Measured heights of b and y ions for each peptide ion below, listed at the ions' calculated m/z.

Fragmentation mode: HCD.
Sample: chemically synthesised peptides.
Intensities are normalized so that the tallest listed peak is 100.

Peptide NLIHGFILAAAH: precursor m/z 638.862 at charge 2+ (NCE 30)
(156.077) 100 y1
(227.114) 29 y2
(228.134) 52 b2
(298.151) 15 y3
(341.218) 25 b3
(369.188) 10 y4
(468.756) 78 y9^2
(478.277) 17 b4
(482.272) 11 y5
(490.290) 8 b9^2
(525.298) 28 y10^2
(525.808) 16 b10^2
(535.299) 6 b5
(581.840) 4 y11^2
(595.356) 8 y6
(682.367) 9 b6
(742.425) 10 y7
(795.451) 14 b7
(799.446) 48 y8
(908.535) 15 b8
(936.505) 55 y9
(979.572) 15 b9
(1049.589) 16 y10
(1050.609) 24 b10
(1121.647) 23 b11

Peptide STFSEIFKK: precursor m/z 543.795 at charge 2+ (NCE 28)
(147.113) 22 y1
(189.087) 41 b2
(275.208) 14 y2
(336.155) 3 b3
(376.221) 2 y6^2
(422.276) 16 y3
(423.187) 2 b4
(449.755) 61 y7^2
(500.279) 26 y8^2
(535.360) 11 y4
(552.230) 5 b5
(664.403) 19 y5
(665.314) 3 b6
(751.435) 78 y6
(812.383) 1 b7
(898.503) 100 y7
(940.477) 1 b8
(999.551) 2 y8

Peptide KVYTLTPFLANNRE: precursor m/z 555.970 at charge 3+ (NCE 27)
(148.060) 2 y1
(302.146) 5 y5^2
(304.162) 1 y2
(353.710) 5 b6^2
(358.688) 10 y6^2
(391.234) 2 b3
(402.237) 6 b7^2
(418.204) 9 y3
(475.771) 4 b8^2
(480.749) 74 y8^2
(492.282) 4 b4
(531.272) 7 y9^2
(532.247) 47 y4
(603.284) 100 y5
(605.366) 20 b5
(706.413) 46 b6
(716.369) 57 y6
(759.925) 1 b13^2
(803.466) 2 b7
(863.437) 16 y7
(950.535) 43 b8
(960.490) 20 y8
(1063.619) 5 b9

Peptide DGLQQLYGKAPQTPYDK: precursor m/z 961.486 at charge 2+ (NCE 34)
(147.113) 14 y1
(173.056) 4 b2
(262.140) 33 y2
(286.140) 15 b3
(414.198) 23 b4
(425.203) 15 y3
(522.256) 100 y4
(542.257) 21 b5
(623.304) 29 y5
(655.341) 13 b6
(751.362) 5 y6
(818.404) 10 b7
(848.415) 85 y7
(875.426) 5 b8
(919.452) 34 y8
(1047.547) 9 y9
(1074.558) 22 b10
(1104.568) 36 y10
(1267.632) 47 y11
(1380.716) 13 y12

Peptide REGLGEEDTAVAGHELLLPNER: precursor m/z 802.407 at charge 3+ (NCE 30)
(175.119) 13 y1
(494.223) 13 b9^2
(515.257) 74 y4
(529.741) 9 b10^2
(560.809) 30 y9^2
(589.320) 13 y10^2
(624.838) 13 y11^2
(628.341) 52 y5
(642.321) 9 b6
(674.373) 9 y12^2
(711.834) 39 b14^2
(741.425) 52 y6
(760.415) 9 y14^2
(771.363) 9 b7
(776.355) 100 b15^2
(832.897) 57 b16^2
(854.509) 74 y7
(886.390) 30 b8
(889.439) 39 b17^2
(945.981) 17 b18^2
(946.971) 4 y17^2
(983.552) 65 y8
(987.438) 13 b9
(1058.475) 43 b10
(1120.611) 13 y9
(1157.543) 22 b11
(1177.632) 26 y10
(1228.580) 22 b12
(1248.670) 22 y11
(1285.602) 48 b13

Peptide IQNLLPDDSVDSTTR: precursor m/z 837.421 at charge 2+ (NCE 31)
(175.119) 2 y1
(242.150) 20 b2
(356.193) 38 b3
(464.246) 14 y4
(469.277) 22 b4
(546.744) 2 y10^2
(579.273) 2 y5
(582.361) 4 b5
(765.374) 10 y7
(880.401) 9 y8
(995.428) 3 y9
(1092.480) 100 y10
(1205.564) 16 y11
(1318.649) 4 y12
(1432.691) 9 y13

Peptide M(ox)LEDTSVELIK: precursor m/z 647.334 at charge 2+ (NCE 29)
(147.113) 23 y1
(260.197) 17 y2
(261.127) 56 b2
(373.281) 16 y3
(390.169) 36 b3
(502.324) 19 y4
(505.196) 9 b4
(601.392) 12 y5
(606.244) 2 b5
(688.424) 27 y6
(693.276) 2 b6
(789.472) 29 y7
(792.344) 2 b7
(904.499) 65 y8
(921.387) 5 b8
(1033.541) 100 y9
(1146.625) 16 y10

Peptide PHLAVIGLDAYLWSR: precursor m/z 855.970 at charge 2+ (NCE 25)
(235.119) 100 b2
(262.151) 8 y2
(348.203) 31 b3
(419.240) 38 b4
(448.230) 8 y3
(518.309) 85 b5
(631.393) 77 b6
(688.414) 15 b7
(795.415) 15 y6
(801.498) 23 b8
(807.444) 31 y14^2
(910.442) 23 y7
(916.525) 8 b9
(1023.526) 15 y8
(1080.547) 100 y9
(1193.631) 77 y10
(1292.700) 31 y11
(1363.737) 46 y12
(1476.821) 38 y13

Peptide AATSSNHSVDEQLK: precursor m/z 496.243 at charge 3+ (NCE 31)
(143.081) 28 b2
(147.113) 12 y1
(244.129) 4 b3
(260.197) 9 y2
(388.255) 4 y3
(428.201) 2 b9^2
(478.246) 13 y8^2
(517.298) 13 y4
(535.267) 7 y9^2
(578.783) 26 y10^2
(614.265) 4 b12^2
(622.299) 50 y11^2
(632.325) 14 y5
(669.295) 5 b7
(672.823) 100 y12^2
(708.342) 21 y13^2
(731.393) 12 y6
(818.425) 24 y7
(955.484) 7 y8
(1069.527) 1 y9
(1156.559) 2 y10

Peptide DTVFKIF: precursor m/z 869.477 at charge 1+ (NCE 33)
(217.082) 25 b2
(279.170) 5 y2
(316.150) 100 b3
(407.265) 40 y3
(463.219) 45 b4
(554.334) 17 y4
(591.314) 10 b5
(704.398) 72 b6

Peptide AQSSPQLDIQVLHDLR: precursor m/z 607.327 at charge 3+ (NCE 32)
(175.119) 10 y1
(200.103) 89 b2
(270.648) 4 y4^2
(287.135) 15 b3
(288.203) 80 y2
(327.190) 3 y5^2
(374.167) 2 b4
(376.724) 1 y6^2
(403.230) 17 y3
(440.754) 2 y7^2
(497.296) 6 y8^2
(540.289) 35 y4
(554.809) 6 y9^2
(611.351) 12 y10^2
(653.373) 39 y5
(675.380) 8 y11^2
(723.907) 100 y12^2
(752.441) 29 y6
(767.423) 16 y13^2
(810.939) 22 y14^2
(827.389) 2 b8
(880.500) 31 y7
(993.584) 19 y8
(1108.611) 31 y9
(1221.695) 24 y10
(1349.754) 4 y11
(1446.806) 2 y12

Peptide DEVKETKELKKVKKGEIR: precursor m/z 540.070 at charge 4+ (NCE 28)
(175.119) 5 y1
(245.077) 53 b2
(288.203) 26 y2
(301.685) 16 y5^2
(344.145) 11 b3
(400.271) 16 y10^3
(443.286) 16 y11^3
(474.267) 37 y4
(479.314) 53 y8^2
(480.238) 11 b8^2
(519.307) 26 b13^3
(519.666) 58 y13^3
(543.361) 21 y9^2
(562.005) 37 b14^3
(562.681) 37 y14^3
(599.903) 26 y10^2
(601.283) 16 b5
(602.362) 21 y5
(605.379) 68 y15^3
(624.026) 32 b16^3
(638.402) 100 y16^3
(664.425) 37 y11^2
(714.409) 5 b12^2
(778.456) 11 b13^2
(843.517) 11 y14^2

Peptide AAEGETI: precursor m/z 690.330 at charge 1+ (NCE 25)
(143.081) 5 b2
(233.150) 6 y2
(272.124) 14 b3
(329.146) 9 b4
(362.192) 10 y3
(419.214) 10 y4
(458.188) 98 b5
(548.256) 38 y5
(559.236) 100 b6
(619.293) 7 y6